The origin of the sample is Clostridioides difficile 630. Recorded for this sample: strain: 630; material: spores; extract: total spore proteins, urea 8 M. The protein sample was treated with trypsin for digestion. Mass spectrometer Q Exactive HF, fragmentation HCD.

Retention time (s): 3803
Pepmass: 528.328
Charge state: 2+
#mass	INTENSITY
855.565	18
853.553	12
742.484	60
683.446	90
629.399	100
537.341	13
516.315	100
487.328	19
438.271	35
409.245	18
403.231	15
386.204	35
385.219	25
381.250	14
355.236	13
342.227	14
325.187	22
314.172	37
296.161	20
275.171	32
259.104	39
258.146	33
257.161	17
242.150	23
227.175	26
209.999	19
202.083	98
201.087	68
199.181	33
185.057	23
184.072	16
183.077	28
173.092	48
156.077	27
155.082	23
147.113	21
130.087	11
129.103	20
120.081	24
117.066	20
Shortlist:
* EALLILQQK	0.50
* EALIILQQK	0.50
The sequence fits with Ile and with Leu.
Measured neutral mass: 1054.641 Da
Peaks accounted for, assuming the first: 129.103 is y1-H2O | 130.087 is y1-NH3 | 147.113 is y1 | 173.092 is a2 | 183.077 is b2-H2O | 199.181 is int. LL-CO | 201.087 is b2 | 227.175 is int. LL | 242.150 is int. LQ | 257.161 is y2-H2O | 258.146 is y2-NH3 | 275.171 is y2 | 296.161 is b3-H2O | 314.172 is b3 | 355.236 is int. ILQ | 385.219 is y3-H2O | 386.204 is y3-NH3 | 403.231 is y3 | 409.245 is b4-H2O | 516.315 is y4 | 629.399 is y5 | 742.484 is y6 | 855.565 is y7